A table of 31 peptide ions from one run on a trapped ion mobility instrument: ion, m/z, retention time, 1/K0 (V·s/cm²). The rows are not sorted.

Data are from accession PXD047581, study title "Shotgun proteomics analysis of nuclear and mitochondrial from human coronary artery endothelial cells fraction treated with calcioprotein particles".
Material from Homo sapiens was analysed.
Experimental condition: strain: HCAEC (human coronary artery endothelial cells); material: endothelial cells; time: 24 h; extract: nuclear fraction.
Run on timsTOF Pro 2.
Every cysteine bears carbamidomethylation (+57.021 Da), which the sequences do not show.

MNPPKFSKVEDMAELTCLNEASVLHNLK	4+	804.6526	42.1	1.029
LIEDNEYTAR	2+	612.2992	14.1	0.928
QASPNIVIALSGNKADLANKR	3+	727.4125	26.2	1.005
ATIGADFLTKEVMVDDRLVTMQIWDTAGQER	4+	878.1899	51.1	1.074
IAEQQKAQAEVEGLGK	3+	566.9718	15.7	0.882
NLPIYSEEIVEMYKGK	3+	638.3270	39.3	0.895
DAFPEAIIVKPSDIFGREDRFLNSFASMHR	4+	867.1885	49.9	1.074
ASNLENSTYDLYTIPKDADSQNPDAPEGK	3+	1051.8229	31.2	1.051
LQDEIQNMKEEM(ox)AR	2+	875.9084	14.0	1.066
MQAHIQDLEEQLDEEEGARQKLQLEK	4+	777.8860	31.8	0.975
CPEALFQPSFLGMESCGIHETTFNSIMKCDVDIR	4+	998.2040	48.4	1.107
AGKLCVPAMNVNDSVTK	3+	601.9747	23.7	0.799
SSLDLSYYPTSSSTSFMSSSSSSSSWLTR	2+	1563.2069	45.3	1.373
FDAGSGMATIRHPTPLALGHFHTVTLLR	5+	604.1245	37.6	0.949
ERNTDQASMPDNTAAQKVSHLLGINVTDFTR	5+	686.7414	42.5	0.921
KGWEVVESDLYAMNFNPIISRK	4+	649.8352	45.0	0.889
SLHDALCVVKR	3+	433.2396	14.6	0.743
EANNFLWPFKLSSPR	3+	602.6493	44.2	0.852
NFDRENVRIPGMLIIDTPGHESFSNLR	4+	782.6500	40.6	1.027
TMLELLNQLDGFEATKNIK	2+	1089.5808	48.2	1.282
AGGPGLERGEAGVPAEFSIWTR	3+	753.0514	38.7	0.897
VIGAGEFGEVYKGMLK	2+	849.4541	36.2	1.144
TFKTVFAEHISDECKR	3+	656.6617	16.8	0.962
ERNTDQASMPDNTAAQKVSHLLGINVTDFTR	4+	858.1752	42.5	1.027
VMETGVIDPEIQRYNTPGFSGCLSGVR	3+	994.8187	39.7	1.028
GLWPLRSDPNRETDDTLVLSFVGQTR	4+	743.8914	45.9	0.976
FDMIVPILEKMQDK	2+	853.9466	46.4	1.164
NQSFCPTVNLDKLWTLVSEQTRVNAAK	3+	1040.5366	49.6	1.177
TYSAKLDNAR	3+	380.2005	8.2	0.729
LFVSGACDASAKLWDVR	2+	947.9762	35.9	1.218
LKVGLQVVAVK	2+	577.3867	25.1	0.966